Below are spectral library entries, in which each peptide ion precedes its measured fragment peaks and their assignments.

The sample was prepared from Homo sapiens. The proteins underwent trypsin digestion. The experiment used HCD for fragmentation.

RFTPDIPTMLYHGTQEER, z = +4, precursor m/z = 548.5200
120.081	9	imm F
129.102	5	?
136.075	8	imm Y
144.080	3	b2-17^2
147.112	3	?
169.133	5	?
171.112	6	int TP-28
171.148	4	?
175.118	12	y1
181.096	4	int TP-18
197.128	5	?
199.107	5	int TP
199.144	3	?
213.086	4	int PD
213.159	5	?
233.094	4	int TM
304.159	7	y2
312.136	4	int PTM-18
322.186	10	?
326.170	5	int PDI
326.691	7	?
328.112	3	?
330.146	5	int PTM
405.223	8	b3
426.281	6	?
428.697	11	y7^2
443.229	3	int IPTM
451.228	6	?
487.895	6	y12^3
500.353	4	?
510.227	6	y8^2
527.328	5	?
545.319	6	?
555.323	56	?
561.265	3	y4
562.259	4	?
566.771	5	y9^2
573.269	3	?
579.287	17	?
600.273	4	b5-17
617.301	100	b5
632.291	8	y10^2
637.411	6	?
650.323	26	?
652.374	3	?
662.294	3	?
682.813	12	y11^2
687.805	11	?
719.328	27	y6
722.333	4	y12-18^2
723.448	6	?
730.385	15	b6
731.338	11	y12^2
751.443	13	?
763.405	16	?
783.342	4	?
852.491	3	?
856.387	20	y7
874.444	4	?
880.484	25	?
892.447	23	?
896.429	7	?
1019.451	14	y8
1132.533	5	y9
Conf.: 99%

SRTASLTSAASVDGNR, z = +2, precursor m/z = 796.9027
101.006	2	?
101.071	2	?
110.072	2	?
112.087	2	imm R-17
123.989	4	?
129.102	8	?
134.993	4	?
136.076	8	?
147.113	4	?
158.092	3	y1-17
160.043	4	?
173.129	2	?
175.119	20	y1
176.021	6	?
178.053	15	?
184.073	2	?
192.999	2	?
194.030	2	?
210.025	100	?
211.009	3	?
212.021	3	?
212.040	2	?
227.114	11	b2-17
228.134	2	?
239.041	37	?
244.141	7	b2
249.158	4	?
258.145	2	int ASV
272.136	2	y2-17
304.042	2	?
311.146	2	?
328.163	3	b3-17
329.156	2	y3-17
346.183	66	y3
375.080	5	?
381.189	2	?
444.187	2	y4-17
461.208	2	y4
547.261	2	?
581.299	2	?
694.364	2	?
710.383	5	?
718.348	4	y7
766.391	2	?
774.886	7	?
779.386	6	?
781.898	6	?
787.896	16	p-18^2
789.386	5	y8
849.455	6	?
876.418	5	y9
946.498	2	b10
961.424	2	?
977.463	9	y10
984.583	2	?
1014.510	2	?
1033.518	2	b11
1066.547	2	?
1104.590	2	?
1175.651	2	?
1177.574	6	y12
1247.622	35	b13
1349.674	9	y14
1350.651	5	?
Conf.: 99%

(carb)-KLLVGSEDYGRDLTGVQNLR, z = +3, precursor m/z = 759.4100
158.092	3	y1-17
167.055	9	?
172.108	7	b1
173.129	3	?
175.119	23	y1
185.164	3	?
197.165	17	?
199.180	7	int LL-28
215.138	3	int LT
224.176	13	?
225.043	8	?
227.176	11	int LL
239.094	7	?
240.170	12	b4-18^2
242.186	6	?
250.155	3	?
256.201	13	?
257.198	7	a2
267.182	19	b2-18
268.166	10	b2-17
284.196	16	?
285.193	18	b2
299.062	37	?
353.255	44	?
355.070	7	?
355.269	5	?
356.071	7	?
359.027	20	?
370.281	3	a3
381.249	10	b3-17
383.265	34	int LLVG
398.277	9	b3
415.037	10	?
417.035	6	?
430.091	3	?
452.322	20	?
454.336	8	?
482.335	12	?
560.305	6	?
614.839	3	y11^2
659.349	15	?
686.396	6	y6
687.381	6	?
696.373	64	y12^2
753.729	3	p-17^3
753.889	11	y13^2
754.059	5	p-17^3 isotope
754.394	12	p-17^3 2nd isotope
787.443	7	y7
818.906	6	?
861.929	19	y15^2
868.433	3	?
880.351	3	?
881.431	8	y16-18^2
890.434	100	y16^2
900.527	12	y8
930.972	3	y17-18^2
931.461	10	y17-17^2
939.967	86	y17^2
987.496	3	?
996.510	57	y18^2
1015.555	10	y9
1053.053	31	y19^2
1211.642	3	y11-17
Conf.: 90%

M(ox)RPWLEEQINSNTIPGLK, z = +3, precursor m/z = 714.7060
110.071	8	?
120.081	24	?
127.086	12	int PG-28
129.102	20	y1-18
130.065	14	?
130.086	6	y1-17
136.075	11	?
147.113	13	y1
155.081	6	int PG
157.060	4	?
157.097	7	?
159.091	10	imm W
160.079	11	?
173.128	13	?
175.119	13	?
202.082	4	int NS
212.102	13	?
214.154	6	?
215.139	4	int TI
216.097	4	int NT
240.097	6	int EQ-18
249.159	9	?
258.107	4	int EQ
258.145	5	?
260.196	11	y2
268.165	8	int IPG
277.154	5	?
317.218	9	y3
342.181	6	?
381.148	6	?
399.161	10	?
414.270	100	y4
415.203	4	b6^2
417.170	7	int NSNT
458.202	4	?
479.723	5	b7^2
527.354	4	y5
587.272	12	b4
625.327	6	?
629.754	4	?
700.360	17	b5
724.857	4	?
742.448	4	y7
765.397	5	b6-64
770.412	5	?
797.385	8	?
799.870	6	b13-17^2
808.371	7	b13^2
829.394	15	b6
829.471	9	y8
895.448	4	?
912.478	4	?
943.517	13	y9
944.507	6	?
958.432	12	b7
1086.503	20	b8
1103.577	4	?
1107.571	4	?
1171.583	4	?
1253.613	4	?
1357.573	5	?
1596.965	5	?
1622.763	5	?
1723.284	5	?
Conf.: 99%

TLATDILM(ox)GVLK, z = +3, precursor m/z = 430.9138
120.080	9	?
121.101	2	?
129.102	8	y1-18
130.086	5	y1-17
143.117	2	?
145.097	4	?
147.112	8	y1
155.081	3	?
163.147	23	?
173.091	3	?
175.118	4	?
180.101	3	?
181.158	28	?
185.128	2	?
187.143	45	a2
191.048	4	?
197.128	3	b2-18
198.184	27	?
199.168	13	?
201.123	3	?
205.063	4	?
209.058	16	?
215.138	17	b2
216.195	100	?
217.080	2	?
233.164	2	?
240.134	3	?
242.185	2	y2-18
250.164	2	?
260.195	12	y2
261.126	2	?
270.107	7	int ATD-18
272.170	7	?
276.136	3	?
286.175	5	b3
288.117	6	int ATD
304.131	10	int M(ox)GV
330.163	3	int TDI
338.704	2	y6^2
353.216	2	?
369.212	2	b4-18
372.288	41	?
373.206	2	?
385.250	3	?
389.220	2	?
401.202	4	int LATD
416.285	15	y4
417.215	3	int LM(ox)GV
466.229	3	?
484.238	7	b5-18
499.322	15	y5-64
502.246	10	b5
532.320	4	?
563.319	22	y5
579.314	2	?
597.321	6	b6-18
612.404	11	y6-64
615.332	4	b6
676.402	13	y6
696.369	2	?
725.487	3	y7-64
789.488	3	y7
840.518	5	y8-64
904.511	5	y8
Conf.: 99%